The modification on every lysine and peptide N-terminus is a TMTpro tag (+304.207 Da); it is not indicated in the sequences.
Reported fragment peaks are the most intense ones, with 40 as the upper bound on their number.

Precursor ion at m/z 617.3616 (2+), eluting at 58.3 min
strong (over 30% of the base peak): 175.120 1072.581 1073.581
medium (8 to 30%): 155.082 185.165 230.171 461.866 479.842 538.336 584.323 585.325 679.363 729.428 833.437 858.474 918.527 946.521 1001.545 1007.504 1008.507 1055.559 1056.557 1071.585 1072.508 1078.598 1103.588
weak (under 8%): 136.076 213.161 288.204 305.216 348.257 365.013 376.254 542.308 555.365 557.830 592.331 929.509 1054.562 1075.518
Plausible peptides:
1. AESSPGLLR: 99%
Modified residues: only the fixed ones
Formula: C47[13C]7H93N13[15N]2O17
Theoretical neutral mass: 1232.7049 Da
Precursor mass error: +3.0 ppm
Backbone bonds with an ion: 7 of 8
Taxon: Mus musculus
Measured neutral mass: 1232.709 Da
Fragment matches:
175.120 y(1)
288.204 y(2)
555.365 y(5)
729.428 y(7)
858.474 y(8)
376.254 b(1)
592.331 b(3)
679.363 b(4)
833.437 b(6)
946.521 b(7)
538.336 y(5)-NH3
348.257 a(1)
918.527 a(7)
305.216 whole tag

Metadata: The specimen is from Mus musculus. The sample: run type: fraction series; material: hippocampus; fraction: 34. Digestion was done with trypsin. The measurements used Orbitrap Exploris 480 as the mass spectrometer and HCD for fragmentation.